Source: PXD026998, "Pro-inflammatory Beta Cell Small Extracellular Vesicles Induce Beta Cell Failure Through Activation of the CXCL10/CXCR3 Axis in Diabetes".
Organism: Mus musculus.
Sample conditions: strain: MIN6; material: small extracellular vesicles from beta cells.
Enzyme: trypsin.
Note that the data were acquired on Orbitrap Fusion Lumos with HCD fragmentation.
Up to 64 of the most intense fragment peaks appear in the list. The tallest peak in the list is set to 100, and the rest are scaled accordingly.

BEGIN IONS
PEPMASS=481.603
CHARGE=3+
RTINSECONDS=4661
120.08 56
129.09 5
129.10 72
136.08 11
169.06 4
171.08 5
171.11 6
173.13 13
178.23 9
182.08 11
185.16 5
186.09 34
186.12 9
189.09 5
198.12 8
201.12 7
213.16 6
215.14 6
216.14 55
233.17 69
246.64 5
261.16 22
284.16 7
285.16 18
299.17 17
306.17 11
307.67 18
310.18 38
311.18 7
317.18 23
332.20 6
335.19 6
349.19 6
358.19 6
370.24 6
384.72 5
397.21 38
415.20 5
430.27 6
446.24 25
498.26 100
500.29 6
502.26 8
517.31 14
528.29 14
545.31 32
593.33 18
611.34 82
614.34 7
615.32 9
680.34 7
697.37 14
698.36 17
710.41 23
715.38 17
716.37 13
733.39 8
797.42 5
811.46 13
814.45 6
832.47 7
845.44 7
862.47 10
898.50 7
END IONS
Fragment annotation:
120.08  Imm-F
136.08  Imm-Y
171.08  ST-H2O internal
173.13  TV-CO internal
182.08  y1+
185.16  VL-CO internal
186.09  AN internal
189.09  ST internal
198.12  SK-H2O internal
201.12  TV internal
213.16  VL internal
215.14  LT internal
216.14  SK internal
233.17  a2+
261.16  b2+
285.16  ANV internal
299.17  LAN internal
306.17  y5++
310.18  y2+
317.18  TSK internal
332.20  b3+
397.21  y3+
430.27  LTSK internal
446.24  b4+
498.26  y4+
517.31  a5+
528.29  b5-NH3+
545.31  b5+
593.33  y5-H2O+
611.34  y5+
614.34  b6-H2O+
615.32  b6-NH3+
710.41  y6+
715.38  b7-H2O+
716.37  b7-NH3+
733.39  b7+
811.46  y7+
814.45  b8-H2O+
832.47  b8+
898.50  y8+
Suggested sequence: FLANVSTVLTSKY [99%]
Modifications: none | Elemental formula: C67H107N15O20 | Share of listed intensity explained: 78% | Bond coverage: 11 of 12 | Organism: Bos taurus | Residues the ladder does not order: F1-L2